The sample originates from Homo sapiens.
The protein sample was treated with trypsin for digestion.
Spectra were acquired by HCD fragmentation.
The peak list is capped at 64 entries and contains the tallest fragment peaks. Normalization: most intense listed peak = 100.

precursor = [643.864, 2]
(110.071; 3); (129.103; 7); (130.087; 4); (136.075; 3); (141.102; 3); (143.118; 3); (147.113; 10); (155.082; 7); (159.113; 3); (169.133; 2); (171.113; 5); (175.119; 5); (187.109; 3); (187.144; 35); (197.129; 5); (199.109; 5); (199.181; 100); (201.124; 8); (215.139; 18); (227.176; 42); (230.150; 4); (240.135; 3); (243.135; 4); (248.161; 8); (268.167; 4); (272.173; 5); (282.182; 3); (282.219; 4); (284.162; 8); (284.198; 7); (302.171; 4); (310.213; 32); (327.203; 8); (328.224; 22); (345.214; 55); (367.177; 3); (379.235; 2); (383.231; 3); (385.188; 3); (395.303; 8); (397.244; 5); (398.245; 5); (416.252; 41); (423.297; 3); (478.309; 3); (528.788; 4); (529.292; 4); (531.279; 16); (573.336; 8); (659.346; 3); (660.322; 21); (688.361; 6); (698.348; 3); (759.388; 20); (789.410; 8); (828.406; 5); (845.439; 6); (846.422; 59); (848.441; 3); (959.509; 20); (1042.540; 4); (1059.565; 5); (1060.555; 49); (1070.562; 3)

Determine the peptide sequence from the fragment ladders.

Converting the precursor at m/z 643.864 (2+) to neutral mass gives 1285.713 Da.

Reading the y ions from the C-terminus, with water plus a proton (19.018) as the start:
y1 147.113: +128.095 = K
y2 248.161: +101.048 = T
y3 345.214: +97.053 = P
y4 416.252: +71.038 = A
y5 531.279: +115.027 = D
y6 660.322: +129.043 = a mass that would fit E
y7 759.388: +99.066 = V
y8 846.422: +87.034 = S
y9 959.509: +113.087 = L/I
y10 1060.555: +101.046 = T
The last y ion falls 226.17 short of MH+, which corresponds to a mass that would fit L/I + L/I

For the b series, read from the N-terminus and start from a proton (1.007):
b2 227.176: +226.169 = a mass that would fit L/I + L/I
b3 328.224: +101.048 = T

Reading, N- to C-terminus: [226.169]TLSV[129.043]DAPTK (unresolved stretches are given as masses). L = Leu or Ile.

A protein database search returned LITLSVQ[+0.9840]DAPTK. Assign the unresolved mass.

226.169: LI, 226.168 by calculation
129.043: Q[+0.9840], 129.043 by calculation
Peptide mass: 1285.713 Da (calculated).

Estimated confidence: very high
Peak labels:
129.103 → y1-H2O
130.087 → y1-NH3
147.113 → y1
159.113 → internal SV-CO
171.113 → internal PT-CO
187.109 → internal SV
187.144 → internal IT-CO
197.129 → internal IT-H2O
199.109 → internal PT
199.181 → a2
201.124 → internal LS
215.139 → internal IT
227.176 → b2
230.150 → y2-H2O
248.161 → y2
284.162 → internal TLS-H2O
302.171 → internal TLS
310.213 → b3-H2O
327.203 → y3-H2O
328.224 → b3
345.214 → y3
398.245 → y4-H2O
416.252 → y4
423.297 → b4-H2O
531.279 → y5
660.322 → y6
759.388 → y7
828.406 → y8-H2O
846.422 → y8
959.509 → y9
1042.540 → y10-H2O
1060.555 → y10